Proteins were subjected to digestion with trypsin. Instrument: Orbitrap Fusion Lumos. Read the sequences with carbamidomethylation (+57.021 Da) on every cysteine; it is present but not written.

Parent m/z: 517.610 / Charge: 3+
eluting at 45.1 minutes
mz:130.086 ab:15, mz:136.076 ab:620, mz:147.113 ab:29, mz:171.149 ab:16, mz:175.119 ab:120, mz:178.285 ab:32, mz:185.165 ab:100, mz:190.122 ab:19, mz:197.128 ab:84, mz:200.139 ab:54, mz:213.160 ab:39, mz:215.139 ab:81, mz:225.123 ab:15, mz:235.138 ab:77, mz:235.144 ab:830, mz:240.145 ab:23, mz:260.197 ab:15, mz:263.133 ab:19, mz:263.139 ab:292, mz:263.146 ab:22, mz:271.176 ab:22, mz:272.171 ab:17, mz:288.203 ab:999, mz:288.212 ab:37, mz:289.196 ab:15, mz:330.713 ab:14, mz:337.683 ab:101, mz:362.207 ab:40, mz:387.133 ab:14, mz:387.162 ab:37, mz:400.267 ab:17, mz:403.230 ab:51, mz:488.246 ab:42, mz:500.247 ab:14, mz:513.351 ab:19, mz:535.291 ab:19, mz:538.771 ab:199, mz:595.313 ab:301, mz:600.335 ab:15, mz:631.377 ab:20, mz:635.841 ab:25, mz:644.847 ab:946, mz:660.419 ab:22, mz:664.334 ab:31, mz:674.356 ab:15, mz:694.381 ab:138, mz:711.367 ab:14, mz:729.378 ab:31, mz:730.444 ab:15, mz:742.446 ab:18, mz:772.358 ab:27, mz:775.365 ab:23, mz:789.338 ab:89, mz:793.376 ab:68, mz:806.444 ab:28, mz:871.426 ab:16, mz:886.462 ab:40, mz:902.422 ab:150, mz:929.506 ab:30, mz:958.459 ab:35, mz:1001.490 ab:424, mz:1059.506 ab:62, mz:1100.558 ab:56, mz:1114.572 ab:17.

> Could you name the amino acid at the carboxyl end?
Arginine, symbol R.

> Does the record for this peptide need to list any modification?
No reportable modification.

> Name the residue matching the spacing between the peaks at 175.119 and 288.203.
A gap of 113.084 fits leucine or isoleucine (L/I), residue mass 113.084.

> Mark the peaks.
136.076  imm. Y
175.119  y1
185.165  VI-28 internal
197.128  IT-18 internal
213.160  VI internal
215.139  IT internal
235.144  a2
263.139  b2
271.176  y2-17
288.203  y2
337.683  y5^2
362.207  b3
387.162  DRD internal
403.230  y3
488.246  y8^2
500.247  y4-18
538.771  y9^2
595.313  y10^2
635.841  y11-18^2
644.847  y11^2
674.356  y5
694.381  y12^2
772.358  y6-17
871.426  y7-17
958.459  y8-17
1059.506  y9-17

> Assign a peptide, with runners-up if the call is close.
YVVITSVDRDDLR
Reliability: 99%

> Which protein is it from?
Lipoyl synthase (lipA, P60718), residues 130 to 142.

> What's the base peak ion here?
The signal at m/z 288.203 is annotated y2: the last 2 residues (LR), charge 1+.